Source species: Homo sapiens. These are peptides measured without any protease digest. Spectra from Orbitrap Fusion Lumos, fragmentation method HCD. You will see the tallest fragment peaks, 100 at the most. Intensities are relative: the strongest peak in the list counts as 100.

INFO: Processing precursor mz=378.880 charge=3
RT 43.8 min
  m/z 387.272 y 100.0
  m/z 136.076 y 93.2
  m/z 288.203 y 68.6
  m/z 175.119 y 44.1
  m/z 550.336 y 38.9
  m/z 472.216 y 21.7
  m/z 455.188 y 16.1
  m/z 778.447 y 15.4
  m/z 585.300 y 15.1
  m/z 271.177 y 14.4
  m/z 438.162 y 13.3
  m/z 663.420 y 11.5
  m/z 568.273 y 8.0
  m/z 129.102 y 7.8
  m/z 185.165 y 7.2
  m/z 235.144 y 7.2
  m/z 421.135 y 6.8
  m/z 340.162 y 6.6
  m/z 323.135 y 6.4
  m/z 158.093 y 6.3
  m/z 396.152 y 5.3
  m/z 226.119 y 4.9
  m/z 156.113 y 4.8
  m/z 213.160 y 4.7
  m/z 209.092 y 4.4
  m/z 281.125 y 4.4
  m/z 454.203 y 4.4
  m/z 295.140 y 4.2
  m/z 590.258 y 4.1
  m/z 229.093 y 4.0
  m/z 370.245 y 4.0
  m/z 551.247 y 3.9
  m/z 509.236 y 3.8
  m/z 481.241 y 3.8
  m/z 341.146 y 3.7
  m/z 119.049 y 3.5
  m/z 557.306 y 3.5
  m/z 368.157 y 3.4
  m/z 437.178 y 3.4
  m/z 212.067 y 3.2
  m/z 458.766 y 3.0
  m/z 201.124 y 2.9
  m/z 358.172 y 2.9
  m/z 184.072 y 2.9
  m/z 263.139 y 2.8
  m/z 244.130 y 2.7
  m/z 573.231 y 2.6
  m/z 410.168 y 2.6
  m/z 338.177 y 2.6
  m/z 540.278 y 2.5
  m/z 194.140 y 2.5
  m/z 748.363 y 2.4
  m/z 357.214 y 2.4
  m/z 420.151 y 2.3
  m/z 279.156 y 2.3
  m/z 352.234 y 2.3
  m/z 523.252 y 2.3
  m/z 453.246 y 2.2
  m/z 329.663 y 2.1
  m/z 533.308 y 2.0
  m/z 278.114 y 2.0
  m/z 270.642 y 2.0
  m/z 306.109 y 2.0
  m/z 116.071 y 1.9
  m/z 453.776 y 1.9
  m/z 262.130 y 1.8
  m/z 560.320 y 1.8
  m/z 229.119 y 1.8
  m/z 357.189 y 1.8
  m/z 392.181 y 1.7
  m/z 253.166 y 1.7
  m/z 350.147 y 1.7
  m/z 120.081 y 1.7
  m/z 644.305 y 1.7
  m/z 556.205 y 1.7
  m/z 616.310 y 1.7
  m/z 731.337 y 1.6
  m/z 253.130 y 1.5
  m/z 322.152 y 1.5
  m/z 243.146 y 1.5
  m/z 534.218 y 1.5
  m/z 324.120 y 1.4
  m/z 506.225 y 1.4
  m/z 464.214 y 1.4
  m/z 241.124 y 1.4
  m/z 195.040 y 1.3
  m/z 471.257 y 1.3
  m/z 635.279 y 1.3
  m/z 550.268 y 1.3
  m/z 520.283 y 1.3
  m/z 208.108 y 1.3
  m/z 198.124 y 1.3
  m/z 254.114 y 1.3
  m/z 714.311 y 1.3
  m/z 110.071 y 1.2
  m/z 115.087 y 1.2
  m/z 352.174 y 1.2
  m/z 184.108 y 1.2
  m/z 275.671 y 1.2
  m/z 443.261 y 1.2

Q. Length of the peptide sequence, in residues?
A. It has 9 residues.

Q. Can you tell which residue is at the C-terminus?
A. Arginine, i.e. R.

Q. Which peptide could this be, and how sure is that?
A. NNKDLYVLR
Confidence: 0.99

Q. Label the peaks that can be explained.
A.
ion	m/z
imm(Y)	136.076
y1-NH3	158.093
y1	175.119
internal-VL-CO	185.165
y3++	194.140
internal-DL-CO	201.124
b2-NH3	212.067
internal-VL	213.160
b2	229.093
internal-DL	229.119
internal-YV-CO	235.144
internal-NK	243.146
internal-KD	244.130
internal-YV	263.139
y2-NH3	271.177
y4++	275.671
y2	288.203
b3-NH3	340.162
b3	357.189
internal-KDL	357.214
internal-NKD	358.172
y3-NH3	370.245
y3	387.272
internal-DLY	392.181
y7++	453.776
b4-H2O	454.203
b4-NH3	455.188
internal-NKDL	471.257
b4	472.216
y4-NH3	533.308
y4	550.336
a5	557.306
b5-NH3	568.273
b5	585.300
y5	663.420
b6-NH3	731.337
b6	748.363
y6	778.447

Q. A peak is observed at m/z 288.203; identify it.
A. m/z 288.203 is labelled y2, which refers to the last 2 residues (LR), charge 1+.

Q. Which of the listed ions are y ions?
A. y1, y2, y3, y4, y5, y6 and y7.